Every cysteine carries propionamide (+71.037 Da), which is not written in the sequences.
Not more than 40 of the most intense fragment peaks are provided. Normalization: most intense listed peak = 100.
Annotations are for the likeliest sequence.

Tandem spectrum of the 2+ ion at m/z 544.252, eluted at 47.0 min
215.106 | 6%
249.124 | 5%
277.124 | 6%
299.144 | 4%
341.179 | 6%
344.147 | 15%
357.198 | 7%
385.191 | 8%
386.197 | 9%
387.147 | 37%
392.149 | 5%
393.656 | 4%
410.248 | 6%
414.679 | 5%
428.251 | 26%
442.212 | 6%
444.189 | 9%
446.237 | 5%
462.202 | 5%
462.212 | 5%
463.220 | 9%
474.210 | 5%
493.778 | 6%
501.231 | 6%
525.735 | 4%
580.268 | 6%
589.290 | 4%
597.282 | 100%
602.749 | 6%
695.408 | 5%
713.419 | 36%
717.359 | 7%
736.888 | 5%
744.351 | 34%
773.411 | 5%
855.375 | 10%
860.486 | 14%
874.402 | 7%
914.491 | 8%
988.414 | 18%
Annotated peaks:
387.147: y3
597.282: y5
299.144: y5 2+
744.351: y6
988.414: y8
215.106: b2
344.147: b3
855.375: y7-H2O
385.191: internal PLC
392.149: internal DEF
442.212: internal PLCG
Matches: {"VDEFPLCGH": "confident, 98%"}
Modifications: only the fixed ones | Calculated monoisotopic mass: 1086.4804 Da | Intensity explained: 51% | Bonds covered: 5 of 8 | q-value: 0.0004 | Protein's organism: Homo sapiens | Neutral mass: 1086.489 Da

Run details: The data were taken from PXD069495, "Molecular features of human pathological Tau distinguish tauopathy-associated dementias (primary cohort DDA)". The sample originates from Homo sapiens. The protease here was trypsin. The experiment used timsTOF Pro as its mass spectrometer.